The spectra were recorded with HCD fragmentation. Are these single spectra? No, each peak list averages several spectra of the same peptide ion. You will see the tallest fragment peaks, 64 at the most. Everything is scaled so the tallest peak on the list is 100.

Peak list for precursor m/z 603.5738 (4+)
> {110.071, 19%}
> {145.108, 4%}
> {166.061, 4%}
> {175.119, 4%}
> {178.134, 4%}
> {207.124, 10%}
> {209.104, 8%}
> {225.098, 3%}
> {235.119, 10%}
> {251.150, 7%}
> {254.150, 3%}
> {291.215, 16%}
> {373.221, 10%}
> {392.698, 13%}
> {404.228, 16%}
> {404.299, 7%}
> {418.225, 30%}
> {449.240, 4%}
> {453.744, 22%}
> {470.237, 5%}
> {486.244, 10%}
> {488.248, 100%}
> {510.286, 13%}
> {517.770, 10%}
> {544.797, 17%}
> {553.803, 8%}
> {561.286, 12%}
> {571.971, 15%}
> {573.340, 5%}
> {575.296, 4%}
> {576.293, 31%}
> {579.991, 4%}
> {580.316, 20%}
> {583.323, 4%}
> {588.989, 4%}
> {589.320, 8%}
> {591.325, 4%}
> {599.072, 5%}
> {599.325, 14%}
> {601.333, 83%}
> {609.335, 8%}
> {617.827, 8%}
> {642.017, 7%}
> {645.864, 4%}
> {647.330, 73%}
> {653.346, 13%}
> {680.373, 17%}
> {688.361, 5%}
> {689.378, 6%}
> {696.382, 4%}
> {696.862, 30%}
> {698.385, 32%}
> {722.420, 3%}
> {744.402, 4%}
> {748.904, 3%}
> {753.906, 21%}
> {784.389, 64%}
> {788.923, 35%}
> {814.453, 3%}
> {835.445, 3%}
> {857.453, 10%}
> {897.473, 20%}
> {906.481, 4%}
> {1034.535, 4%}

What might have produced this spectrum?
[iTRAQ4plex]-LDDLPHALSALSHLHAC[Carbamidomethyl]QLR [firm, 99%]

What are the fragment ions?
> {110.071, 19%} imm H
> {145.108, 4%} tag ion
> {166.061, 4%} ?
> {175.119, 4%} y1
> {178.134, 4%} ?
> {207.124, 10%} internal PH-CO
> {209.104, 8%} internal HA
> {225.098, 3%} internal SH
> {235.119, 10%} internal PH
> {251.150, 7%} internal HL
> {254.150, 3%} ?
> {291.215, 16%} ?
> {373.221, 10%} b2
> {392.698, 13%} y6^2+
> {404.228, 16%} ?
> {404.299, 7%} ?
> {418.225, 30%} b6^2+
> {449.240, 4%} y7^2+
> {453.744, 22%} b7^2+
> {470.237, 5%} b3-H2O
> {486.244, 10%} ?
> {488.248, 100%} b3
> {510.286, 13%} b8^2+
> {517.770, 10%} y8^2+
> {544.797, 17%} b9-H2O^2+
> {553.803, 8%} b9^2+
> {561.286, 12%} y9^2+
> {571.971, 15%} y15^3+
> {573.340, 5%} a4
> {575.296, 4%} ?
> {576.293, 31%} y4
> {579.991, 4%} ?
> {580.316, 20%} b10-H2O^2+
> {583.323, 4%} b4-H2O
> {588.989, 4%} b15^3+
> {589.320, 8%} b10^2+
> {591.325, 4%} ?
> {599.072, 5%} prec-H2O^4+
> {599.325, 14%} ?
> {601.333, 83%} b4
> {609.335, 8%} ?
> {617.827, 8%} y10^2+
> {642.017, 7%} y17^3+
> {645.864, 4%} b11^2+
> {647.330, 73%} y5
> {653.346, 13%} y11^2+
> {680.373, 17%} ?
> {688.361, 5%} ?
> {689.378, 6%} b12^2+
> {696.382, 4%} ?
> {696.862, 30%} y12^2+
> {698.385, 32%} b5
> {722.420, 3%} ?
> {744.402, 4%} y13-H2O^2+
> {748.904, 3%} b13-H2O^2+
> {753.906, 21%} ?
> {784.389, 64%} y6
> {788.923, 35%} y14^2+
> {814.453, 3%} b14^2+
> {835.445, 3%} b6
> {857.453, 10%} y15^2+
> {897.473, 20%} y7
> {906.481, 4%} b7
> {1034.535, 4%} y8

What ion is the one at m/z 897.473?
Peak m/z 897.473 -> y7: the last 7 residues (LHACQLR), charge 1+.

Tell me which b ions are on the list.
b2, b3, b4, b5, b6, b7, b8, b9, b10, b11, b12, b14 and b15.